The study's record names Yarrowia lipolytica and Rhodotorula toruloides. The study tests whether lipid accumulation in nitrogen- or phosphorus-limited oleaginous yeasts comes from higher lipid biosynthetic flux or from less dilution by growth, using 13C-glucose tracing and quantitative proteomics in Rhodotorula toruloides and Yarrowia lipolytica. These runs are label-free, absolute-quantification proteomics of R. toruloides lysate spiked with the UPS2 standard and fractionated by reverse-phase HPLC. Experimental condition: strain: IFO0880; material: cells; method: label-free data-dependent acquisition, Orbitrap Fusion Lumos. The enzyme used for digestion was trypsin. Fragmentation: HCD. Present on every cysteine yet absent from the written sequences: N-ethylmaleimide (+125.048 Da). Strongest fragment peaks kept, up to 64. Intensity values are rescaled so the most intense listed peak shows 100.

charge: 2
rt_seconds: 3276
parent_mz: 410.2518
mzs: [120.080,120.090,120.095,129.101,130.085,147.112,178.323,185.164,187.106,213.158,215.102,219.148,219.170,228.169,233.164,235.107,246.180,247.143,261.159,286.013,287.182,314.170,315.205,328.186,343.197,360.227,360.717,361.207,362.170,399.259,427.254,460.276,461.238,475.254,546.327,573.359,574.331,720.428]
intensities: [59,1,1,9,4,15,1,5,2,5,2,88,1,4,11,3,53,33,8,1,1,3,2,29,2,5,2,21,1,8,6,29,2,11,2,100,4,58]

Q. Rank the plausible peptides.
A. VFDIVVK [firm]

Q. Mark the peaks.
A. 120.080: Imm-F | 129.101: y1-H2O | 130.085: y1-NH3 | 147.112: y1 | 185.164: int(IV-CO) | 213.158: int(IV) | 219.148: a2 | 228.169: y2-H2O | 246.180: y2 | 247.143: b2 | 287.182: y5^2 | 328.186: int(DIV) | 360.717: y6^2 | 362.170: b3 | 427.254: int(DIVV) | 475.254: b4 | 573.359: y5 | 720.428: y6

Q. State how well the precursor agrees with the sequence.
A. Theoretical m/z 410.2524; mass error -1.4 ppm.

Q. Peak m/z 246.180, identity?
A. Identity of m/z 246.180: y2 - the last 2 residues (VK), charge 1+.

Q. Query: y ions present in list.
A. y1, y2, y5 and y6.

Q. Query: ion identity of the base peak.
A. What appears at m/z 573.359 is y5, namely the last 5 residues (DIVVK), charge 1+.